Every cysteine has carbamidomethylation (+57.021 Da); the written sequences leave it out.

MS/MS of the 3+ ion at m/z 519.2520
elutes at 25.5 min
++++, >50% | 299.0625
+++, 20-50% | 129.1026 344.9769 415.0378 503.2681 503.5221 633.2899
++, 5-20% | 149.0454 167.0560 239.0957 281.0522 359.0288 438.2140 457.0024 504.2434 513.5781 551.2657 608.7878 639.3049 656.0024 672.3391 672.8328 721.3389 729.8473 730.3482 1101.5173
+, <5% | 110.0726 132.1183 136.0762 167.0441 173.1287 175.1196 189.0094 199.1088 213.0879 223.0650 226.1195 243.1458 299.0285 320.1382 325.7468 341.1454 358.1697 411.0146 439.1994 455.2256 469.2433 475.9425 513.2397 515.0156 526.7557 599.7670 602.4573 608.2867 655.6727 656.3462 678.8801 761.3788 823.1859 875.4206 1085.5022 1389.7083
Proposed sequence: PDKNPENKEEAER
Reliability: 99%
Modifications: none | Precursor error: +4.3 ppm | Explained intensity: 32% | Cleavages seen: 9 of 12 | Observed mass: 1554.734 Da
Assigned peaks: {"y1": 175.12, "b2": 213.09, "int(NPE)": 341.15, "y3-NH3": 358.17, "y7++": 438.21, "b4": 455.23, "int(KNPE)": 469.24, "y4": 504.24, "precursor-H2O+++": 513.24, "precursor-NH3+++": 513.58, "b9++": 526.76, "y9++": 551.27, "y10-NH3++": 599.77, "y10++": 608.29, "y10++ isotope": 608.79, "y5": 633.29, "y11++": 672.34, "y12-NH3++": 721.34, "y12++": 729.85, "y12++ isotope": 730.35, "y6": 761.38, "y7": 875.42, "y9": 1101.52}

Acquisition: Source organism: Homo sapiens. MS/MS fragmentation: HCD.